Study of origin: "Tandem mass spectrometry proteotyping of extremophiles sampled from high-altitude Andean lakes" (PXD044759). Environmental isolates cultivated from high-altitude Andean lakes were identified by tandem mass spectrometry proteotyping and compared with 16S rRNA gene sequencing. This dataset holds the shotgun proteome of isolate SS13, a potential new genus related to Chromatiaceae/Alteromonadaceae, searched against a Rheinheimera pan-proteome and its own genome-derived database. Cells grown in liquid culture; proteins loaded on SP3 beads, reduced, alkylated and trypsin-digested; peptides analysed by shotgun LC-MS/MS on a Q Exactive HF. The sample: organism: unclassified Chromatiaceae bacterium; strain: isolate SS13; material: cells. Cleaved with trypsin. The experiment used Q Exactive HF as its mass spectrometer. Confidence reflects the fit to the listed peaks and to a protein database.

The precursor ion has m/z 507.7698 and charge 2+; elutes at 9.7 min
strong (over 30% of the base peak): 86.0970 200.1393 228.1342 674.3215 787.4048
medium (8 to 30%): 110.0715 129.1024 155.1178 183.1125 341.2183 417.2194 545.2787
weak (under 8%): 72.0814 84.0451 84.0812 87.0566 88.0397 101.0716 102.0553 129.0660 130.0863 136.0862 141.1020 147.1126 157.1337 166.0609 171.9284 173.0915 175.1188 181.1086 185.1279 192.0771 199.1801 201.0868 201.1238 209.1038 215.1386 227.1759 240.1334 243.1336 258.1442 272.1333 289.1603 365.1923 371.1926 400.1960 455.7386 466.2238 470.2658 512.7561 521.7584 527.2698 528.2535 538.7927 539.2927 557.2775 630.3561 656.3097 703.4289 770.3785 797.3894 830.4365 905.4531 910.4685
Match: NIIEQGANR, 0.99
Molecular formula: C41H71N15O15
Precursor error: -0.4 ppm
Bond coverage: 6 of 8
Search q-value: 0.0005
Neutral mass: 1013.525 Da
Order not fixed by the main ion series: N1-I2, G6-A7
Matched peaks: 84.0451 [imm E-H2O], 86.0970 [imm L/I], 87.0566 [a1], 101.0716 [imm Q], 102.0553 [imm E], 129.0660 [int GA], 175.1188 [y1], 199.1801 [int II-CO], 200.1393 [a2], 215.1386 [int IE-CO], 227.1759 [int II], 228.1342 [b2], 243.1336 [int IE], 272.1333 [y2-NH3], 289.1603 [y2], 341.2183 [b3], 371.1926 [int IEQ], 400.1960 [y4-NH3], 417.2194 [y4], 470.2658 [b4], 528.2535 [y5-NH3], 545.2787 [y5], 656.3097 [y6-H2O], 674.3215 [y6], 770.3785 [y7-NH3], 787.4048 [y7]